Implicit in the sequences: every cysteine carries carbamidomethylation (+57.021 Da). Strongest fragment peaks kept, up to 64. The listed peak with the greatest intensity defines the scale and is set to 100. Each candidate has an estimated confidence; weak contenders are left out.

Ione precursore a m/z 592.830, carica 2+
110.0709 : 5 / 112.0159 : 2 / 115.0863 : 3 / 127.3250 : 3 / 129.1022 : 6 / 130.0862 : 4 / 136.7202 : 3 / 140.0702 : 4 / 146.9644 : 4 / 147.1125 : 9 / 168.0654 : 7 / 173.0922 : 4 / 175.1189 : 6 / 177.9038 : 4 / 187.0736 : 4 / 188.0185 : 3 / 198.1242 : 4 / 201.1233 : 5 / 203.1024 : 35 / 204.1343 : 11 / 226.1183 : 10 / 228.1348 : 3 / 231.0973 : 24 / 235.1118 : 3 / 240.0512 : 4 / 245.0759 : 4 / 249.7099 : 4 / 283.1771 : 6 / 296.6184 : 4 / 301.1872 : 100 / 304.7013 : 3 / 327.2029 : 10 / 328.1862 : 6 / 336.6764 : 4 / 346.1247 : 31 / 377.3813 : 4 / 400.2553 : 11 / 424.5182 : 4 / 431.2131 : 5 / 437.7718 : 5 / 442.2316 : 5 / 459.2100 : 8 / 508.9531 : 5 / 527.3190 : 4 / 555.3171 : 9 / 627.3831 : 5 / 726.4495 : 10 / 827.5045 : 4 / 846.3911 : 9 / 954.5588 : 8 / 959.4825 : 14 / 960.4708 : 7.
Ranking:
- TEDLVNLVPGK [confident]
PTMs: none
Explained intensity: 66%
Protein: PKD domain containing protein (Fjoh_4750, A5FAL4)
Organism: Flavobacterium johnsoniae
Order not shown by the fragments: T1-E2, N6-L7
Peak labels: 129.1022: y1-H2O, 130.0862: y1-NH3, 147.1125: y1, 203.1024: a2, 204.1343: y2, 228.1348: internal NL, 231.0973: b2, 245.0759: internal ED, 283.1771: y3-H2O, 301.1872: y3, 327.2029: internal LVN, 328.1862: internal DLV, 346.1247: b3, 400.2553: y4, 431.2131: a4, 442.2316: internal DLVN, 459.2100: b4, 627.3831: y6, 726.4495: y7, 954.5588: y9

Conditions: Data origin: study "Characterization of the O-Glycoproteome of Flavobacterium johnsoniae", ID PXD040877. Sample source (organism): Flavobacterium johnsoniae UW101. Sample details: strain: UW101; extract: SDS-PAGE gel bands, trypsin digest. Enzymatic digestion was performed using trypsin. The experiment used Orbitrap Fusion Lumos as its mass spectrometer.